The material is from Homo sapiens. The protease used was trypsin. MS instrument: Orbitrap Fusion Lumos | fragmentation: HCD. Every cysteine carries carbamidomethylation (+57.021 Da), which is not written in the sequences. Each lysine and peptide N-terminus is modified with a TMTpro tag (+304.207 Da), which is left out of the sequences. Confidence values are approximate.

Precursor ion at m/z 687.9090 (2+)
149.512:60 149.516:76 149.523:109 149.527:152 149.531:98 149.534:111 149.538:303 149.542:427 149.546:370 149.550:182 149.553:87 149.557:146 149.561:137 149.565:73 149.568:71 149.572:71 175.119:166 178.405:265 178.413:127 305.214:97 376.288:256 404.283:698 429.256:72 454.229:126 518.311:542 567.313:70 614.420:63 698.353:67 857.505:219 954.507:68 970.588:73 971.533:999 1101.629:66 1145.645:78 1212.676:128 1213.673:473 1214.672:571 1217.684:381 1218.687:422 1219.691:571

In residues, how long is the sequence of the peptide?
9 residues in total.

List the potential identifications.
VPLQDLMVR
ID confidence: 0.99
Next best: n/a

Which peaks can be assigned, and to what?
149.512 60 unassigned
149.516 76 unassigned
149.523 109 unassigned
149.527 152 unassigned
149.531 98 unassigned
149.534 111 unassigned
149.538 303 unassigned
149.542 427 unassigned
149.546 370 unassigned
149.550 182 unassigned
149.553 87 unassigned
149.557 146 unassigned
149.561 137 unassigned
149.565 73 unassigned
149.568 71 unassigned
149.572 71 unassigned
175.119 166 y(1)
178.405 265 unassigned
178.413 127 unassigned
305.214 97 intact tag
376.288 256 a(1)
404.283 698 b(1)
429.256 72 unassigned
454.229 126 int. PLQD
518.311 542 y(4)
567.313 70 int. PLQDL
614.420 63 b(3)
698.353 67 int. PLQDLM
857.505 219 b(5)
954.507 68 y(8)-NH3
970.588 73 b(6)
971.533 999 y(8)
1101.629 66 b(7)
1145.645 78 unassigned
1212.676 128 unassigned
1213.673 473 unassigned
1214.672 571 unassigned
1217.684 381 unassigned
1218.687 422 unassigned
1219.691 571 unassigned

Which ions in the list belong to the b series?
b1, b3, b5, b6 and b7.

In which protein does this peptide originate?
Aspartyl aminopeptidase (DNPEP, Q9ULA0), residues 410 to 418.

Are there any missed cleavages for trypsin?
None were missed.